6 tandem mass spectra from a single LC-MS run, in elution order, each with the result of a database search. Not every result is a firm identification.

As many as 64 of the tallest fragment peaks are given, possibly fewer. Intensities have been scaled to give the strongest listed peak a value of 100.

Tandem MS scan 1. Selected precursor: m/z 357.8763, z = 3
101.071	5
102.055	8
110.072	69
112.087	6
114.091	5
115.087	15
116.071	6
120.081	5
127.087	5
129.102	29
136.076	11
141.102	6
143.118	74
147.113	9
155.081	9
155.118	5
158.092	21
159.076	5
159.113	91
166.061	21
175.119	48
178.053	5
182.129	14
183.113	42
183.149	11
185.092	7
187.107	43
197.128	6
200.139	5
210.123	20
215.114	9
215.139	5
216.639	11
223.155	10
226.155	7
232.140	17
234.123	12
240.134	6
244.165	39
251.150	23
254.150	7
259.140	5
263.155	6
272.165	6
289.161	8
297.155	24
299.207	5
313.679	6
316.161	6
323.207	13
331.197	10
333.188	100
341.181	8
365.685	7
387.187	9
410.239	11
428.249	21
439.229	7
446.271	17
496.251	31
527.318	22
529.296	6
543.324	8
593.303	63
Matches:
#1 (cam)-LKETPITGR (uncertain)
#2 LK(cam)ETPITGR (outside chance)
Peak labels (first sequence): 175.119: y1; 232.140: y2; 333.188: y3; 446.271: y4; 543.324: y5; 272.165: y5++; 299.207: b2; 428.249: b3; 529.296: b4; 313.679: b5++; 158.092: y1-NH3; 215.114: y2-NH3; 316.161: y3-NH3; 141.102: b2-H2O++; 410.239: b3-H2O; 143.118: a1; 102.055: Imm-E; 112.087: Imm-R-NH3

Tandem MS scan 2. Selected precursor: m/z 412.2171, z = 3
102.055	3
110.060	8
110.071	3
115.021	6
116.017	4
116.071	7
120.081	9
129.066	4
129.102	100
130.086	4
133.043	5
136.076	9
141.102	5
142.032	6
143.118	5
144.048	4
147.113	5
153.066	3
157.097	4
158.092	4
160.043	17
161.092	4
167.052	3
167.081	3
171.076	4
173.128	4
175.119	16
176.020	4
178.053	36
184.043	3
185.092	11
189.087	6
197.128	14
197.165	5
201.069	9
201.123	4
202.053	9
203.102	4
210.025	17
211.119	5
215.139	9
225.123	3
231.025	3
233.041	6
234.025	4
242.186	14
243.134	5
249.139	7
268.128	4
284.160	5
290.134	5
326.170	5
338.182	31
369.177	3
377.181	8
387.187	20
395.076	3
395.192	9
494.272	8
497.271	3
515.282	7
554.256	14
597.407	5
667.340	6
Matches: unknown

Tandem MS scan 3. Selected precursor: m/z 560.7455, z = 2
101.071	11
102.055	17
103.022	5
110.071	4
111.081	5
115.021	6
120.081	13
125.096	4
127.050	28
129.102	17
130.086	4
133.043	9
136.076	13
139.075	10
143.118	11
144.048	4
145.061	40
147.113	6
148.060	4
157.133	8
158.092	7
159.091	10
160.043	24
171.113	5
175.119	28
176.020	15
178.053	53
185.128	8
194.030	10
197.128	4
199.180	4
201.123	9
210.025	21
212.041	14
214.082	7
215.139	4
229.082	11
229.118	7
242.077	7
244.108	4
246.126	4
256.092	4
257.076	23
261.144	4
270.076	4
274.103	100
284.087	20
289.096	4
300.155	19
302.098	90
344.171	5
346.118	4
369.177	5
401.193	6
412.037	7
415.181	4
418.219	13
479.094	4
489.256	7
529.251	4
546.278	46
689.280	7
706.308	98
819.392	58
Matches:
#1 (cam)-DEIC(cam)GAGWR (uncertain)
#2 DE(cam)IC(cam)GAGWR (outside chance)
#3 D(cam)EIC(cam)GAGWR (outside chance)
Peak labels (first sequence): 175.119: y1; 418.219: y3; 489.256: y4; 546.278: y5; 706.308: y6; 819.392: y7; 302.098: b2; 415.181: b3; 158.092: y1-NH3; 344.171: y2-NH3; 401.193: y3-NH3; 529.251: y5-NH3; 689.280: y6-NH3; 284.087: b2-H2O; 145.061: a1; 274.103: a2; 244.108: int GW; 289.096: int C(cam)GA; 346.118: int C(cam)GAG; 102.055: Imm-E; 133.043: Imm-C(cam); 159.091: Imm-W

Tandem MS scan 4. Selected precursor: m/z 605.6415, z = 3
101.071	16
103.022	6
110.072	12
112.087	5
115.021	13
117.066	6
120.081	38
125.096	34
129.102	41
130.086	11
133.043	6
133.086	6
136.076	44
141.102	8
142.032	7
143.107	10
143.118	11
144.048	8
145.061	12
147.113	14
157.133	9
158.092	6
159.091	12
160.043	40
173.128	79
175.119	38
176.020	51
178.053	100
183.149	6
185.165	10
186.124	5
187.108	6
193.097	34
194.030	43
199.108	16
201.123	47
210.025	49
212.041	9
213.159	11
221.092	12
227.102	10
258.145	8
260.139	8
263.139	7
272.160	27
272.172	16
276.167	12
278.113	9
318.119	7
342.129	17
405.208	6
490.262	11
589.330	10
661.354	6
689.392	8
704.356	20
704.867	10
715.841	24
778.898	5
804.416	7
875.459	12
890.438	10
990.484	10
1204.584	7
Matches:
#1 TVALPEDVDADK(cam)VETR (favoured)
Peak labels: 175.119: y1; 276.167: y2; 405.208: y3; 689.392: y5; 804.416: y6; 875.459: y7; 990.484: y8; 1204.584: y10; 715.841: y12++; 201.123: b2; 272.160: b3; 158.092: y1-NH3; 173.128: a2; 342.129: int PED; 112.087: Imm-R-NH3

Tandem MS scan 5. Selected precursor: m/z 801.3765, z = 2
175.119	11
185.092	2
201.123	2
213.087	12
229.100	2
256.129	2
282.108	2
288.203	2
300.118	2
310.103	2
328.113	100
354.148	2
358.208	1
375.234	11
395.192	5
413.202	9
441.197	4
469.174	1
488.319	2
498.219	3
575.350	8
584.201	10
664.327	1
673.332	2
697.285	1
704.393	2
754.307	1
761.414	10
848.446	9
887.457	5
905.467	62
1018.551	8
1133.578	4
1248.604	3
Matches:
#1 C(pyrocam)LPDDIGSGESISIR (favoured)
Peak labels: 175.119: y1; 288.203: y2; 375.234: y3; 488.319: y4; 575.350: y5; 704.393: y6; 761.414: y7; 848.446: y8; 905.467: y9; 1018.551: y10; 1133.578: y11; 1248.604: y12; 673.332: y13++; 354.148: b3; 469.174: b4; 584.201: b5; 697.285: b6; 754.307: b7; 358.208: y3-NH3; 887.457: y9-H2O; 664.327: y13-H2O++; 229.100: a2; 185.092: int PD-CO; 201.123: int SI; 213.087: int PD; 328.113: int PDD; 441.197: int LPDD; 498.219: int PDDIG

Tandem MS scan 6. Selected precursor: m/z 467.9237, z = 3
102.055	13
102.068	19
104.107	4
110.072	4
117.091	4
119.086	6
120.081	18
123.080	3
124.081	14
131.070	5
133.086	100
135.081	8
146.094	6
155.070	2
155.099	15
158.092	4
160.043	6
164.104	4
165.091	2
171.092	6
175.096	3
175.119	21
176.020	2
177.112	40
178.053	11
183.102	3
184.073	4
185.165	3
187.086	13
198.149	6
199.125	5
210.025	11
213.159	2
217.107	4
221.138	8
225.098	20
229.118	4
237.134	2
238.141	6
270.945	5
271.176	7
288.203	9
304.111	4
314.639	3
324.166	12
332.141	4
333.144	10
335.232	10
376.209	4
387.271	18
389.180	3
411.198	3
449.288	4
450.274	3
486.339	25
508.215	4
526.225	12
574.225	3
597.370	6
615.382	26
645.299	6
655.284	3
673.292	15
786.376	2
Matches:
#1 SHVSDFLEVVLR with an M+1 precursor (secure)
Peak labels: 175.119: y1; 288.203: y2; 387.271: y3; 486.339: y4; 615.382: y5; 225.098: b2; 324.166: b3; 411.198: b4; 526.225: b5; 673.292: b6; 786.376: b7; 158.092: y1-NH3; 271.176: y2-NH3; 597.370: y5-H2O; 508.215: b5-H2O; 655.284: b6-H2O; 645.299: a6; 102.055: Imm-E; 110.072: Imm-H; 120.081: Imm-F

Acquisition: The sample was obtained from Macrostomum lignano. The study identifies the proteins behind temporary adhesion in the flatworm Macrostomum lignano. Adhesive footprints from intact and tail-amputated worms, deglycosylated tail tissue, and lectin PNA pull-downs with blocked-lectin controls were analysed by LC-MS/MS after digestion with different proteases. Conditions of this sample: strain: DV1; material: adhesive footprints. enzyme=trypsin. The measurements used Q Exactive as the mass spectrometer and HCD for fragmentation.